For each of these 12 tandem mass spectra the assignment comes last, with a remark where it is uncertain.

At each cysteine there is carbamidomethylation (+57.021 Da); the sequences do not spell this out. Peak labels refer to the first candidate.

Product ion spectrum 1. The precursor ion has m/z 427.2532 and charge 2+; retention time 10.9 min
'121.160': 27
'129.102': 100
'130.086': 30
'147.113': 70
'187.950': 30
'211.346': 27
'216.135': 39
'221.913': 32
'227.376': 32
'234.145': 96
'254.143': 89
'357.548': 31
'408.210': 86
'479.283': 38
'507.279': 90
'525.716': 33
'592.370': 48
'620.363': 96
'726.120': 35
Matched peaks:
129.102	y1-18
130.086	y1-17
147.113	y1
216.135	y2-18
234.145	y2
254.143	b4(2+)
408.210	b3
479.283	a4
507.279	b4
592.370	a5
620.363	b5
Interpretation: NRHVLSK, probability 80%; else other, probability 20%

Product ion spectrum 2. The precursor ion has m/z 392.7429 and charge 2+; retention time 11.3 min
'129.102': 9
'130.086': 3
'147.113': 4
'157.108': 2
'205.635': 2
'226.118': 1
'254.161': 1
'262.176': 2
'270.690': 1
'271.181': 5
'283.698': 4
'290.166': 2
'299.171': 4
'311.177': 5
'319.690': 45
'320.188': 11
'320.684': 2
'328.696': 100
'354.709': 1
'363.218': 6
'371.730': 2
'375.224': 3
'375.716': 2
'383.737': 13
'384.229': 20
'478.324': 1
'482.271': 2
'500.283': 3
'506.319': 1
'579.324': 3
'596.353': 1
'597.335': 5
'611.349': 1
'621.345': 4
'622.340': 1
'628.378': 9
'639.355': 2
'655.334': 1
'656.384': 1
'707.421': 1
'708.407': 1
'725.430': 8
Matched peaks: nothing assigned
Interpretation: not identified

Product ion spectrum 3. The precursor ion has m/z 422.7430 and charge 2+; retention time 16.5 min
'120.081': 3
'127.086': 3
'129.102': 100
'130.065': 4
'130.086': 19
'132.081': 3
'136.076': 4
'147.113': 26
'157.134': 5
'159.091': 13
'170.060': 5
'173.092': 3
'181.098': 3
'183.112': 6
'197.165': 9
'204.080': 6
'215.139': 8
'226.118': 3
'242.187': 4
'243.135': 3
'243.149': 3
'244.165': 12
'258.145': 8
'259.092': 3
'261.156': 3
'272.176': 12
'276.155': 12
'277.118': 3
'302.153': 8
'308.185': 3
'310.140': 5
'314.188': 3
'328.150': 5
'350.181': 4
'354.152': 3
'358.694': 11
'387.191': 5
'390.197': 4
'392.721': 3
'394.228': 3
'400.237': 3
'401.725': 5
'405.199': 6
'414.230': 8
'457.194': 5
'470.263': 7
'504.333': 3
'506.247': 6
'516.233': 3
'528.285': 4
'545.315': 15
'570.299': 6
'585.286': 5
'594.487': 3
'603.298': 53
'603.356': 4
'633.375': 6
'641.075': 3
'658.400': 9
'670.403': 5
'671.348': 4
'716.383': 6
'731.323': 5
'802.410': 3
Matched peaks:
129.102	y1-18
130.086	y1-17
147.113	y1
242.187	b2
258.145	y2-18
276.155	y2
302.153	y5(2+)
310.140	int PTE-18
328.150	int PTE
350.181	y6-17(2+)
358.694	y6(2+)
387.191	y3-18
405.199	y3
414.230	precursor-17(2+)
457.194	int PTEE
506.247	y4
585.286	y5-18
603.298	y5
716.383	y6
Interpretation: KLPTEEK, probability 98%
Protein match: Protein mini spindles isoform X1 (LOC113499822, A0A7E5W6N2) | Protein positions: 9-15

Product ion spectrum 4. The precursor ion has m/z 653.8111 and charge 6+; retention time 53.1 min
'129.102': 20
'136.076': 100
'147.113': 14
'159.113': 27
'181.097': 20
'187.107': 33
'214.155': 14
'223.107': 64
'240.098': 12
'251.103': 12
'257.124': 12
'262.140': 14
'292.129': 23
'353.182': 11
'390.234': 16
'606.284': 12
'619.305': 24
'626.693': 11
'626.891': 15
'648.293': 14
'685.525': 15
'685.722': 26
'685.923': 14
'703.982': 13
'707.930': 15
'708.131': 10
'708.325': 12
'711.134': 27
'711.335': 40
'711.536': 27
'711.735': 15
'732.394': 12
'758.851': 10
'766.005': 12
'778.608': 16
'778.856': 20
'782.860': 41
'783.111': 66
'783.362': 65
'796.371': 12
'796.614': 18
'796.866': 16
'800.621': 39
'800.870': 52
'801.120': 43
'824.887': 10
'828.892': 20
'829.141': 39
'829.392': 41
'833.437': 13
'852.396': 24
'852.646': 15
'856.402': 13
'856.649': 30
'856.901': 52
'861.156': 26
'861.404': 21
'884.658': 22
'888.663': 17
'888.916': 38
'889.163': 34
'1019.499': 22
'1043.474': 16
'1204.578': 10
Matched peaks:
129.102	y1-18
136.076	Y immonium
147.113	y1
159.113	a2
187.107	b2
262.140	y2
390.234	y3
606.284	b5
619.305	y5
732.394	y6
833.437	y7
1019.499	y9
1043.474	y26(3+)
1204.578	y11
Interpretation: VSYQQIAPHMTRQFQSRCPTCHGQGETINDKDK, probability 90%
Protein match: DnaJ homolog subfamily A member 2-like (LOC113501015, A0A7E5WAV9) | Protein positions: 163-195

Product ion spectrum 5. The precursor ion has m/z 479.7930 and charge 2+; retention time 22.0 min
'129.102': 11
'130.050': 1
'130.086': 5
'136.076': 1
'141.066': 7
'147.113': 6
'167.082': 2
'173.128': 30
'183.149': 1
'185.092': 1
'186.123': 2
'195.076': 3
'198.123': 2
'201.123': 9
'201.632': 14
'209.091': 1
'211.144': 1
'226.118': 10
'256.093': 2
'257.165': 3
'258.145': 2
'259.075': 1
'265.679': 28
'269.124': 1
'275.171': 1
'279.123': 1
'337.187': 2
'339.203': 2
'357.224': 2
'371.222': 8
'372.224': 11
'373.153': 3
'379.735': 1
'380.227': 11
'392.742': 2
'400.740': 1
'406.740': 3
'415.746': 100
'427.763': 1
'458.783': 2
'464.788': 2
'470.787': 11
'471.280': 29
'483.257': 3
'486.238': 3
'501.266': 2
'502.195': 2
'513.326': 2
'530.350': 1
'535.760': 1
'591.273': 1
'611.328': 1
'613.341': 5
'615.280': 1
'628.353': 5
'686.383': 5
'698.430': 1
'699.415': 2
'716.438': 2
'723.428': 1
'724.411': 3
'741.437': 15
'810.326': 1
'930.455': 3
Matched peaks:
129.102	y1-18
130.086	y1-17
147.113	y1
173.128	a2
201.123	b2
257.165	y4-17(2+)
265.679	y4(2+)
357.224	y3-17
371.222	b6(2+)
379.735	y6(2+)
406.740	b7(2+)
427.763	y7-17(2+)
470.787	precursor-18(2+)
471.280	precursor-17(2+)
513.326	y4-17
530.350	y4
628.353	y5-17
723.428	b6-18
724.411	b6-17
741.437	b6
Interpretation: SILDRRAK, probability 30%; else other, probability 70%

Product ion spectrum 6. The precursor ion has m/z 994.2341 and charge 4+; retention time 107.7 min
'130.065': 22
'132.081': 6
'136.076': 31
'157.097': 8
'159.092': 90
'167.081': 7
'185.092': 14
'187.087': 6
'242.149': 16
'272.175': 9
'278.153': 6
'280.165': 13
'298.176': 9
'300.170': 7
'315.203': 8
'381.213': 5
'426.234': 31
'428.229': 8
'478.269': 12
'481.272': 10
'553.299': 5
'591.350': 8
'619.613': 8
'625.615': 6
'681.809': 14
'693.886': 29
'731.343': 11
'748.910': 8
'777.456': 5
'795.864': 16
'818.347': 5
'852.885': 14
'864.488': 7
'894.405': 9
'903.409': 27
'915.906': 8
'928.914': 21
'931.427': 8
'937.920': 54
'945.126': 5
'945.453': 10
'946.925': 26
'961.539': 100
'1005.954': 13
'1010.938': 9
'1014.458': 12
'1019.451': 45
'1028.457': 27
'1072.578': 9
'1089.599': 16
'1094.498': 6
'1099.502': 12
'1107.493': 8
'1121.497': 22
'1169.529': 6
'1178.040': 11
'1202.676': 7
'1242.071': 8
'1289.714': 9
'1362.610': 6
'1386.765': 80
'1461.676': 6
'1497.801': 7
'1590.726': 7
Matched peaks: nothing assigned
Interpretation: no peptide assigned

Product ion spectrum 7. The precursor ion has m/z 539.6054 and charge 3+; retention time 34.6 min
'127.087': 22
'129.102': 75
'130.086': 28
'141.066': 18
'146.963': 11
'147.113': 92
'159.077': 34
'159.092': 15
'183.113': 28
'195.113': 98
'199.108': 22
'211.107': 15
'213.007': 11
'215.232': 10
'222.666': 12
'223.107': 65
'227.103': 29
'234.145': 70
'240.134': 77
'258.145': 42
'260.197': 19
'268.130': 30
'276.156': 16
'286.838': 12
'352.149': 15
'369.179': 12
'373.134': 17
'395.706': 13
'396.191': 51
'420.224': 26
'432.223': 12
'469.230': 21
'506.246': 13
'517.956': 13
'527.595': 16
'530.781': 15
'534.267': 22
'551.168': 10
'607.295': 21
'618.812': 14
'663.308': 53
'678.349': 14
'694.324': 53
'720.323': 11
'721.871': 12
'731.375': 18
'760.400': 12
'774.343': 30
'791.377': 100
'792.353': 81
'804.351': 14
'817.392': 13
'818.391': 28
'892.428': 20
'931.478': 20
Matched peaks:
129.102	y1-18
130.086	y1-17
147.113	y1
240.134	b2-17
258.145	y2-18
276.156	y2
396.191	y7(2+)
469.230	int PEIE
506.246	y4
607.295	y5
694.324	y6
774.343	y7-17
791.377	y7
892.428	y8
Interpretation: QKPEIETPSTTEEK, probability 99%
Protein match: ubiquitinyl hydrolase 1 (LOC113498786, A0A7E5W283) | Protein positions: 101-114

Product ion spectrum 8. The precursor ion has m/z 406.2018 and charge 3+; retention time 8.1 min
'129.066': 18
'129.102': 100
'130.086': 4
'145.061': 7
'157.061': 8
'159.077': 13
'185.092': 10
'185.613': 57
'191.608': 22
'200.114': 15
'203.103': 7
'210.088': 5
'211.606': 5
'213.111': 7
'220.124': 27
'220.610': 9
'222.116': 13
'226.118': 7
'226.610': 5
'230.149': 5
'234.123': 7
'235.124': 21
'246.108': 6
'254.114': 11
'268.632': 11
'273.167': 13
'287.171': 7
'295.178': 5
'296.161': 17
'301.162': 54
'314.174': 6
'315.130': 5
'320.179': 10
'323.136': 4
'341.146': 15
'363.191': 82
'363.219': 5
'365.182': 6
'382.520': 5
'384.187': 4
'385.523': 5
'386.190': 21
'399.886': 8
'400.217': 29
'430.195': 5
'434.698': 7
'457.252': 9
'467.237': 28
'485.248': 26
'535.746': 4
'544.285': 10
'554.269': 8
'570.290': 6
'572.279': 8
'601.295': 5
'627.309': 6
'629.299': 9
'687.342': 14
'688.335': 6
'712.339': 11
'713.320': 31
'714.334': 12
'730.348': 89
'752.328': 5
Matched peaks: nothing assigned
Interpretation: not identified

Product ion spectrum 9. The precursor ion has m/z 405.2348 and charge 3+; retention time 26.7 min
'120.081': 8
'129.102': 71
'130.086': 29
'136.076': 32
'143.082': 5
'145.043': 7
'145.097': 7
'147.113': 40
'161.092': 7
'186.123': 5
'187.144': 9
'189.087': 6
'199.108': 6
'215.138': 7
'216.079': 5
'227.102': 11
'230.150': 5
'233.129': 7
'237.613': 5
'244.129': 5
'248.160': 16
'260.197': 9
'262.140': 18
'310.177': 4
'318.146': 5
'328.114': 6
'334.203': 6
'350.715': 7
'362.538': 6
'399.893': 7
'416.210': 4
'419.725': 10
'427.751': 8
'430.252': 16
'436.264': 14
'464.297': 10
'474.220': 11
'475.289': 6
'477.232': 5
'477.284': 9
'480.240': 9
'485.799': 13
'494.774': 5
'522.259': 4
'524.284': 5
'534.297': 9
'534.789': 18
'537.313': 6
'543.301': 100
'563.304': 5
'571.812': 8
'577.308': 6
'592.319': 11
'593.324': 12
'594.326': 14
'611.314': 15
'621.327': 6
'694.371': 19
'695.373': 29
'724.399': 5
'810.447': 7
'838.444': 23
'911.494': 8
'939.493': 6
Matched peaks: nothing assigned
Interpretation: none found

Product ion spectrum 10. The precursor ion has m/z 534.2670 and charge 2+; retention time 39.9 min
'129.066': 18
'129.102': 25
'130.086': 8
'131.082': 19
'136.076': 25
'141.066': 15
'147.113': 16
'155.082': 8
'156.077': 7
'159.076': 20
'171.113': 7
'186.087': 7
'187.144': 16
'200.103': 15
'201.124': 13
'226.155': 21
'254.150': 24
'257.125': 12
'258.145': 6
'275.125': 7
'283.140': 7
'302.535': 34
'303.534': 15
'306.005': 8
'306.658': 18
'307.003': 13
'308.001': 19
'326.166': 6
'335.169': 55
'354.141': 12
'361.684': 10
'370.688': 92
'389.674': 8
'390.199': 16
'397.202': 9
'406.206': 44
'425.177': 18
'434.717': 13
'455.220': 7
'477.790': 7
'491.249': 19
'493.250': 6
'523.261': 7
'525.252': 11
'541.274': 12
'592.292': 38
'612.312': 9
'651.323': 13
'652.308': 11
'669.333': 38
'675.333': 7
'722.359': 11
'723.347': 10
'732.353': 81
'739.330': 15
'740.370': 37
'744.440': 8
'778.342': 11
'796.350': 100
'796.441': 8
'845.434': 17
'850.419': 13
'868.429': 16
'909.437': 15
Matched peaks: nothing assigned
Interpretation: no confident match

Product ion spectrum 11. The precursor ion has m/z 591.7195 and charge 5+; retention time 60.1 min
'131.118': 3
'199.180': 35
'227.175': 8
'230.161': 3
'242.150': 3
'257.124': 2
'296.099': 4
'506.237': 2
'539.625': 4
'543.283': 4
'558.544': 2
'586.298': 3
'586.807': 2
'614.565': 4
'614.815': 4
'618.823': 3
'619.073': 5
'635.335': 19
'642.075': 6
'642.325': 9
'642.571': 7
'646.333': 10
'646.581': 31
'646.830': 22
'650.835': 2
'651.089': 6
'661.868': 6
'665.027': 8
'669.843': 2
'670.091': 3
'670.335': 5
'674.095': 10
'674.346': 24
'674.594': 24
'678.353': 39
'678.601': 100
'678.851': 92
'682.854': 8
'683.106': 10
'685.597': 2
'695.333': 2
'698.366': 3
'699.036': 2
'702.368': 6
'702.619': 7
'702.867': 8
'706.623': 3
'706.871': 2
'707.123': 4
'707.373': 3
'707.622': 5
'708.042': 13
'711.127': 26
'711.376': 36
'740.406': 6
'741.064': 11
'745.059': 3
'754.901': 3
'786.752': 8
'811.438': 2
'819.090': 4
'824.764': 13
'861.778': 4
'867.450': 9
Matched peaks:
199.180	a2
227.175	b2
230.161	y3(2+)
661.868	y10(2+)
665.027	y16(3+)
708.042	y17(3+)
741.064	y18(3+)
754.901	y12(2+)
786.752	y19(3+)
811.438	y13(2+)
824.764	y20(3+)
867.450	y21(3+)
Interpretation: LLQQNHVESQRIADELQHINERRK, probability 90%
Protein match: Spectrin beta chain, non-erythrocytic 1 isoform X1 (LOC113507246, A0A7E5WZP3) | Protein positions: 2243-2266

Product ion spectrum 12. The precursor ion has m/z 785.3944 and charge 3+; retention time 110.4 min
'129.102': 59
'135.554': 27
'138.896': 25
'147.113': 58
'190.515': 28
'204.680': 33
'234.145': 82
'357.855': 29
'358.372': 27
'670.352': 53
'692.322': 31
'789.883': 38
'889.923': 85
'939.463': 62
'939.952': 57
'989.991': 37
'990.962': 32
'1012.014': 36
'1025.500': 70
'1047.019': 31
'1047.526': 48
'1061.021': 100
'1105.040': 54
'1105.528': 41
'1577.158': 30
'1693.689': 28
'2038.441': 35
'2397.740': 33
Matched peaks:
129.102	y1-18
147.113	y1
234.145	y2
670.352	y17(3+)
789.883	b12(2+)
889.923	b14(2+)
939.463	b15(2+)
989.991	b16(2+)
1025.500	b17(2+)
1061.021	b18(2+)
Interpretation: TEDYCRILERLEAEVTAASK, probability 90%

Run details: The sample is from Trichoplusia ni. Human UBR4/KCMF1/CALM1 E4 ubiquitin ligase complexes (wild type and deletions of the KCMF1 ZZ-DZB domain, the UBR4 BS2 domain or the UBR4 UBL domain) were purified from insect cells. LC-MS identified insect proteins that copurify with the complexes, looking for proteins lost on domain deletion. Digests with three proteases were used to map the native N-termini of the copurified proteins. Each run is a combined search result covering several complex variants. Experimental condition: strain: High Five cells; material: purified recombinant human UBR4/KCMF1/CALM1 complex with copurified insect proteins; extract: HisTrap affinity and size-exclusion purification. The protease here was trypsin. These are HCD spectra acquired on Orbitrap Exploris 480.